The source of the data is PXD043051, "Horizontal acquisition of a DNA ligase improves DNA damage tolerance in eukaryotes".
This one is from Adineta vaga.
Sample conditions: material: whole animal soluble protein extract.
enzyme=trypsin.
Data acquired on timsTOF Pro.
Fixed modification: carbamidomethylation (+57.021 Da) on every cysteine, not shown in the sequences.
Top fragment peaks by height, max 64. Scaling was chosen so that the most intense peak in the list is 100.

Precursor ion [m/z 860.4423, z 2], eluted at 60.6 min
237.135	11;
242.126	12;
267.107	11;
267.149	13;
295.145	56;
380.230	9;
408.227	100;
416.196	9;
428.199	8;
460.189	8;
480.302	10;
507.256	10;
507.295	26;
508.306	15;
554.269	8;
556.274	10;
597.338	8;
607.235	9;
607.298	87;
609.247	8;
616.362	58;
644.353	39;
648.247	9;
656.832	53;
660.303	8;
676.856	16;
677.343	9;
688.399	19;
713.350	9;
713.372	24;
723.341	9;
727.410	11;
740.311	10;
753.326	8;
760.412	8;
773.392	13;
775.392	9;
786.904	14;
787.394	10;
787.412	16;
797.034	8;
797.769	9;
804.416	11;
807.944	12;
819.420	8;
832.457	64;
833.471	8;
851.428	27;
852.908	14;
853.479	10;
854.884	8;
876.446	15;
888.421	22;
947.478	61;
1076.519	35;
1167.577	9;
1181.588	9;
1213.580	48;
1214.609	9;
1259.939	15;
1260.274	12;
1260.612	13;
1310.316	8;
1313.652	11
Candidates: {"FFIVHEDGSGTELLR": "99%"}
Calculated monoisotopic mass: 1718.8628 Da | Share of listed intensity explained: 66%
Peak identities:
237.135	11 internal VH;
242.126	12 unassigned;
267.107	11 internal HE;
267.149	13 a2;
295.145	56 b2;
380.230	9 a3;
408.227	100 b3;
416.196	9 unassigned;
428.199	8 unassigned;
460.189	8 unassigned;
480.302	10 unassigned;
507.256	10 unassigned;
507.295	26 b4;
508.306	15 unassigned;
554.269	8 unassigned;
556.274	10 unassigned;
597.338	8 unassigned;
607.235	9 unassigned;
607.298	87 y11(2+);
609.247	8 unassigned;
616.362	58 a5;
644.353	39 b5;
648.247	9 unassigned;
656.832	53 y12(2+);
660.303	8 b12(2+);
676.856	16 unassigned;
677.343	9 unassigned;
688.399	19 y6;
713.350	9 unassigned;
713.372	24 y13(2+);
723.341	9 unassigned;
727.410	11 unassigned;
740.311	10 unassigned;
753.326	8 unassigned;
760.412	8 unassigned;
773.392	13 b6;
775.392	9 unassigned;
786.904	14 y14(2+);
787.394	10 unassigned;
787.412	16 y14(2+) 13C;
797.034	8 unassigned;
797.769	9 unassigned;
804.416	11 unassigned;
807.944	12 unassigned;
819.420	8 unassigned;
832.457	64 y8;
833.471	8 unassigned;
851.428	27 p-H2O(2+);
852.908	14 unassigned;
853.479	10 unassigned;
854.884	8 unassigned;
876.446	15 unassigned;
888.421	22 b7;
947.478	61 y9;
1076.519	35 y10;
1167.577	9 unassigned;
1181.588	9 unassigned;
1213.580	48 y11;
1214.609	9 unassigned;
1259.939	15 unassigned;
1260.274	12 unassigned;
1260.612	13 unassigned;
1310.316	8 unassigned;
1313.652	11 unassigned